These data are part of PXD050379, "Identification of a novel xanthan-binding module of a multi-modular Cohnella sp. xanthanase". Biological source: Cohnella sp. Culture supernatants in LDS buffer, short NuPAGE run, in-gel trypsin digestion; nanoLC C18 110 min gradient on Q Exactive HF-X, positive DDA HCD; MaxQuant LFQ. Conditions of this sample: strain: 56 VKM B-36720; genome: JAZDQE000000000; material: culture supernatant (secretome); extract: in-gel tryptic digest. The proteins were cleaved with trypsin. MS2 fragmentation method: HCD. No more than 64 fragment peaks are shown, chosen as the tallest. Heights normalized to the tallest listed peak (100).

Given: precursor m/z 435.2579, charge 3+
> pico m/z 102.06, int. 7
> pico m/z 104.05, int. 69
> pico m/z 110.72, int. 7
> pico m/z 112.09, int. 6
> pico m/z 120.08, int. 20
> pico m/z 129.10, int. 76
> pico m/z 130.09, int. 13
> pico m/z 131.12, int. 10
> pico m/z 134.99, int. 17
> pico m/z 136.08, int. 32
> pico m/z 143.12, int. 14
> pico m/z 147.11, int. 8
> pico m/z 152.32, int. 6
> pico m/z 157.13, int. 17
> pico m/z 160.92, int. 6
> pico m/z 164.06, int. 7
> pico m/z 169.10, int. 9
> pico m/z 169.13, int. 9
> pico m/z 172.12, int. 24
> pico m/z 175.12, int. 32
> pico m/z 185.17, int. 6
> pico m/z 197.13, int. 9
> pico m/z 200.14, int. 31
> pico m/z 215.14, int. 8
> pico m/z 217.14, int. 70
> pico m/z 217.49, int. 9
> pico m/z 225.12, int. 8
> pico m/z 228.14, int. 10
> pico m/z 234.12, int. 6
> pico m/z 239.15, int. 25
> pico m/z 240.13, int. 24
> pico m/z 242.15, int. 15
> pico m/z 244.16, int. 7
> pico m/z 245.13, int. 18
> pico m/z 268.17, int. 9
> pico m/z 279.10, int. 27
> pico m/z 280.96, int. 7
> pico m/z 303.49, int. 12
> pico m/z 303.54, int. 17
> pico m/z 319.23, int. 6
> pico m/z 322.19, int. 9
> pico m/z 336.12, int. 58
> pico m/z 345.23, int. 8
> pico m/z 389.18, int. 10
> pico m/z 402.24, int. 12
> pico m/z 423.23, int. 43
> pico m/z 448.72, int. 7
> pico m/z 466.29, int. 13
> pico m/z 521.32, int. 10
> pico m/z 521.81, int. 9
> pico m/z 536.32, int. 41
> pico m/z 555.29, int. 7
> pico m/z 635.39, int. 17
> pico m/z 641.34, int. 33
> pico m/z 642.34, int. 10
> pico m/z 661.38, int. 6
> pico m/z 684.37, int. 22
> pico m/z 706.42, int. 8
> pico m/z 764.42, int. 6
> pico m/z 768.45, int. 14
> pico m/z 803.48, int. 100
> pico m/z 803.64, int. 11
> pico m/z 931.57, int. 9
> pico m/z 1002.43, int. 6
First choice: MLQKPAVLTFR
Certainty: 99%
PTMs: none; Intensity explained: 47%; Backbone bonds with an ion: 9 of 10; From protein: Protein translocase subunit SecD (secD, A0ABT6TDK3)
Peak identities:
- y1, 175.12
- y2, 322.19
- y3, 423.23
- y4, 536.32
- y5, 635.39
- y6, 706.42
- y7, 803.48
- y7++, 402.24
- y8, 931.57
- y8++, 466.29
- b2, 245.13
- b7, 768.45
- y9-H2O++, 521.32
- y9-NH3++, 521.81
- a2, 217.14
- int(PA), 169.10
- int(LT-H2O), 197.13
- int(LT), 215.14
- int(LQ), 242.15
- int(PAV), 268.17
- M immonium, 104.05
- R-NH3 immonium, 112.09
- F immonium, 120.08